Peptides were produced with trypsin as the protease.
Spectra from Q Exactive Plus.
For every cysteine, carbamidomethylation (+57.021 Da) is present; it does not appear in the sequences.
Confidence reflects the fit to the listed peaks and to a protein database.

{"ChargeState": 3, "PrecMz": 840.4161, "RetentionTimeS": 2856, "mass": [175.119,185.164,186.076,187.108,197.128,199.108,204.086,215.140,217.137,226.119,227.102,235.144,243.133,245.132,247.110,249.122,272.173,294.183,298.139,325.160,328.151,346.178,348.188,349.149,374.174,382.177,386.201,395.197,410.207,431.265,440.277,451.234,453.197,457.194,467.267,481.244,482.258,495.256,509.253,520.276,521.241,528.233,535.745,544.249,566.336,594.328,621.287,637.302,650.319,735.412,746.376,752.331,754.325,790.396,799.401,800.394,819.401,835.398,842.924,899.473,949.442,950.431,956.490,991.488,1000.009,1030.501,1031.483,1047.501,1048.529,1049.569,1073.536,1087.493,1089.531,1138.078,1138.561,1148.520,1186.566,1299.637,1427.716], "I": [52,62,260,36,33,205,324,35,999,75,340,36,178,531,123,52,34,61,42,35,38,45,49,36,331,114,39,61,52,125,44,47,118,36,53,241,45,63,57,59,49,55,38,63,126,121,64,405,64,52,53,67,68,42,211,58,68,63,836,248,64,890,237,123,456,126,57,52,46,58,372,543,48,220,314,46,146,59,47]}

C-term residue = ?
R = arginine.

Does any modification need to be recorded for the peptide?
Yes, list deamidation on N17.

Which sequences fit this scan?
MLEFSNISGLQLVHPTN(+0.98)QNYGR (near certain)

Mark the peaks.
y1+ 175.119, y3+ 395.197, y4+ 509.253, y5+ 637.302, y6+ 752.331, y8+ 950.431, y9+ 1087.493, y9++ 544.249, y10+ 1186.566, y11+ 1299.637, y11++ 650.319, y12+ 1427.716, y14++ 799.401, y15++ 842.924, y16++ 899.473, y17++ 956.490, y18++ 1000.009, y19++ 1073.536, y20++ 1138.078, b2+ 245.132, b3+ 374.174, b4+ 521.241, b7+ 835.398, y9-NH3++ 535.745, y14-H2O++ 790.396, y18-NH3++ 991.488, a2+ 217.137, a3+ 346.178, PT internal 199.108, LE-CO internal 215.140, LE internal 243.133, FSN internal 349.149, SGLQ internal 386.201

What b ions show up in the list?
b2, b3, b4 and b7.

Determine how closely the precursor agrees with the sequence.
That is an error of -0.4 ppm, since the calculated m/z is 840.4164.

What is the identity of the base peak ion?
You are looking at a2+ at m/z 217.137, which corresponds to the first 2 residues (ML), charge 1+, minus CO.